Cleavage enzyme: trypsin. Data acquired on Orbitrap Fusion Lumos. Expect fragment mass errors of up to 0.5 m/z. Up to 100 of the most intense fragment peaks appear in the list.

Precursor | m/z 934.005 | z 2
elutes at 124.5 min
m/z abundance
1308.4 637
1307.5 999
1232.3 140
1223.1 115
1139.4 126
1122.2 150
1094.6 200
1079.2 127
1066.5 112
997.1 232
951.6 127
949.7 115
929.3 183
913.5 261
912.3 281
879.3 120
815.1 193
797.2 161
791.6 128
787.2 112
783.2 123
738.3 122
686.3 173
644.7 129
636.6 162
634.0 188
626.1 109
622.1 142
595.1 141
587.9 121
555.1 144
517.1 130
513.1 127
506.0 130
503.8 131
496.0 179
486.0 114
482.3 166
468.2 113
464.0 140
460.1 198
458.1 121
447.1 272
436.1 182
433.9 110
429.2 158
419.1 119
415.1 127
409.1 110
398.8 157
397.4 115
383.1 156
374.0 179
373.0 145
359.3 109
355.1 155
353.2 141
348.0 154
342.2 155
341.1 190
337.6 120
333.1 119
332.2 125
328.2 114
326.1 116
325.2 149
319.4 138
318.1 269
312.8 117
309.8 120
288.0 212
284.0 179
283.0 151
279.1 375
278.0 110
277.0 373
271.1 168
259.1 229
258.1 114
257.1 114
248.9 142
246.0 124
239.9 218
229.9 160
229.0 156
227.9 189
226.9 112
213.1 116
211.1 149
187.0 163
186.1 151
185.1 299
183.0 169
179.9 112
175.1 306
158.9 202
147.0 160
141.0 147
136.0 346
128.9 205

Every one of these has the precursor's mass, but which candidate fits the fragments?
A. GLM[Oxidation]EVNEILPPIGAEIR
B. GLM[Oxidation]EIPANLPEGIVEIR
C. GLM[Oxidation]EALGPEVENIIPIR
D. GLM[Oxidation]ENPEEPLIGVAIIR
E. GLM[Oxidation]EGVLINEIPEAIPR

Answer: B
b and y ions with a match: 5 for A, 10 for B, 4 for C, 6 for D and 4 for E.

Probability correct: 99%
Peak assignments:
y1: 175.1
y2-NH3: 271.1
y2: 288.0
b3: 318.1
a4: 419.1
b4-H2O: 429.2
b4: 447.1
y6: 686.3
y8: 912.3
y10: 1139.4
y12: 1307.5
y12 13C: 1308.4